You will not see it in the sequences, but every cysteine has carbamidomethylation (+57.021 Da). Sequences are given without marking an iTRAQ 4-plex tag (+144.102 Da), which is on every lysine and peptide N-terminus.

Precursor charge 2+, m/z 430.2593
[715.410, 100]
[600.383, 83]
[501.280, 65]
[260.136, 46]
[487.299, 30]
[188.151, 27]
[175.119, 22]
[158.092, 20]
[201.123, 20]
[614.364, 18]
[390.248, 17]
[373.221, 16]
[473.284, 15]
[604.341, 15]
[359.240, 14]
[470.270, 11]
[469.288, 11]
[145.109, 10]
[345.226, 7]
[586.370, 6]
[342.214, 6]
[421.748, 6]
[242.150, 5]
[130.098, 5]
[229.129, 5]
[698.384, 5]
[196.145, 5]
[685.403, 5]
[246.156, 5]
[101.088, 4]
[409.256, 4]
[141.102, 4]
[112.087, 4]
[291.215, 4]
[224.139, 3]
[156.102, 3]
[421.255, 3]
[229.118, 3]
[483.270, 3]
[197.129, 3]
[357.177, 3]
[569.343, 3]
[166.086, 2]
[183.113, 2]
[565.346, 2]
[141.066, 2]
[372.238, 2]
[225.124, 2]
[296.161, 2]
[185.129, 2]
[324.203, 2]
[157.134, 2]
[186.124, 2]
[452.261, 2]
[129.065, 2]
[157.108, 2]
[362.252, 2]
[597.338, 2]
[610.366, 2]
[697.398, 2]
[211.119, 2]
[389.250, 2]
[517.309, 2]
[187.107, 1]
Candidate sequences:
- DIGAIAR [45%]
- DLGALAR [45%]
Assigned peaks for the first candidate: y_1 175.12; y_2 246.16; y_3 359.24; y_5 487.30; y_6 600.38; b_1 260.14; b_2 373.22; b_4 501.28; b_5 614.36; b_6 685.40; y_1-H2O 157.11; y_1-NH3 158.09; y_2-NH3 229.13; y_3-NH3 342.21; y_5-NH3 470.27; b_4-H2O 483.27; a_2 345.23; a_4 473.28; a_5 586.37; p-H2O²⁺ 421.26; p-NH3²⁺ 421.75; internal GA 129.07; internal AI-CO 157.13; internal AI 185.13; internal IGA 242.15; imm(R-NH3) 112.09; cleaved tag 145.11

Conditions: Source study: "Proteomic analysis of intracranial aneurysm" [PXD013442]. Derived from Homo sapiens. The sample: material: brain vessel tissue; groups in itraq mix: control and three intracranial aneurysm subgroups (pooled). The peptides result from digestion with trypsin. Fragmentation by HCD; spectra measured on LTQ Orbitrap.